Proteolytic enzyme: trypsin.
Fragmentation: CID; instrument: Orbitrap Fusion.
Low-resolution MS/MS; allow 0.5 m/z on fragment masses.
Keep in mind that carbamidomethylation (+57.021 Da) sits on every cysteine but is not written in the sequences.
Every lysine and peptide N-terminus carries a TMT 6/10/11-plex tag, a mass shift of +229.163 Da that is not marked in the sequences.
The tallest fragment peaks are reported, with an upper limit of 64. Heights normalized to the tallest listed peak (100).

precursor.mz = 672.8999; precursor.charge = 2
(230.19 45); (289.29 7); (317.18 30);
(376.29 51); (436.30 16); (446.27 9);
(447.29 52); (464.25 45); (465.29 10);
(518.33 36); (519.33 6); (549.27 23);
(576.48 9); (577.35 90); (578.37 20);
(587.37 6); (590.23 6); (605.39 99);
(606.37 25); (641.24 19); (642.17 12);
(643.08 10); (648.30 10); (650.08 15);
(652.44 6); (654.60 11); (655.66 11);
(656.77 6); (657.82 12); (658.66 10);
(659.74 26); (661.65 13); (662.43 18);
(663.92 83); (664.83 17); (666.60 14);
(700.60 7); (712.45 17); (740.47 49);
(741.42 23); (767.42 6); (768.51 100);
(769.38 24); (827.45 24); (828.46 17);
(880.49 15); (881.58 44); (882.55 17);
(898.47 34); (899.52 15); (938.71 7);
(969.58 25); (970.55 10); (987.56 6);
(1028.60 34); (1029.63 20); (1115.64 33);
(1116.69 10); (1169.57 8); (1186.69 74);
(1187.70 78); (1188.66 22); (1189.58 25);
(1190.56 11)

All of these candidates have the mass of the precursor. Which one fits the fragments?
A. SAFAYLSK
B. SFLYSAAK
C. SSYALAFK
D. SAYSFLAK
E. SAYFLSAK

(B)
How many b and y ions does each candidate match? 8 for A, 14 for B, 4 for C, 6 for D and 6 for E.

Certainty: very high
Explained peaks: 768.51 = y5; 605.39 = y4; 577.35 = b3; 663.92 = prec-H2O^2; 447.29 = y2; 376.29 = y1; 740.47 = b4; 464.25 = b2; 881.58 = y6; 518.33 = y3; 1028.60 = y7; 898.47 = b6; 317.18 = b1; 969.58 = b7; 606.37 = y4 iso1; 827.45 = b5; 769.38 = y5 iso1; 549.27 = a3; 741.42 = b4 iso1; 578.37 = b3 iso1; 1029.63 = y7 iso1; 712.45 = a4; 882.55 = y6 iso1; 436.30 = a2; 880.49 = b6-H2O; 899.52 = b6 iso1; 465.29 = b2 iso1; 970.55 = b7 iso1; 446.27 = b2-H2O; 289.29 = a1; 519.33 = y3 iso1; 587.37 = y4-H2O